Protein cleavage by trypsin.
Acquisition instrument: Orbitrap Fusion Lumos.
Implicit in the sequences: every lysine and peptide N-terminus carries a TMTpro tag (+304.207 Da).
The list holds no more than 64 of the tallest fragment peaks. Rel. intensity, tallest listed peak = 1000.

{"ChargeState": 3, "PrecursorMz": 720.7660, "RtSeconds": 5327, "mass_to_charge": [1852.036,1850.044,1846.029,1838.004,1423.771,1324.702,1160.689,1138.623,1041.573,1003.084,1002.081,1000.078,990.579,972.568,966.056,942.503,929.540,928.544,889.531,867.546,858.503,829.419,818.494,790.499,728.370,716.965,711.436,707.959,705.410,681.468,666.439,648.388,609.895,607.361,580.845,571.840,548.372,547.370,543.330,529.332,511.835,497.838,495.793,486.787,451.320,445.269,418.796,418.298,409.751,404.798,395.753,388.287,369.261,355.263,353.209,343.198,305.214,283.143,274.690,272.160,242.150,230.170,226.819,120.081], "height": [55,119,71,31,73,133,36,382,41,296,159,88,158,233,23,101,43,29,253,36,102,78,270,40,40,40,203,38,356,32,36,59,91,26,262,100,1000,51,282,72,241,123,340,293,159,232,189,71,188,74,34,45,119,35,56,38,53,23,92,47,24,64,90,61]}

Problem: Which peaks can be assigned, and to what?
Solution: immonium F = 120.081; tag ion = 305.214; b1++ = 369.261; b2++ = 418.796; b3++ = 511.835; b5++ = 609.895; b6++ = 666.439; b7-H2O++ = 707.959; b7++ = 716.965; y6 = 728.370; b8++ = 790.499; y7 = 829.419; y8 = 942.503; y9 = 1041.573; y10 = 1138.623; y11 = 1324.702; y12 = 1423.771

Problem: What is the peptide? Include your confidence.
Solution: KVWPVLTFAFTSR - firm
Apparently also in the isolation window: LTEGIATLGAAFYPK/3 at m/z 720.76, with y1 = 451.320; y2 = 548.372; b3 = 648.388; b4 = 705.410; y3 = 711.436; b5 = 818.494; y4 = 858.503; b6 = 889.531; y5 = 929.540; b7 = 990.579; b9 = 1160.689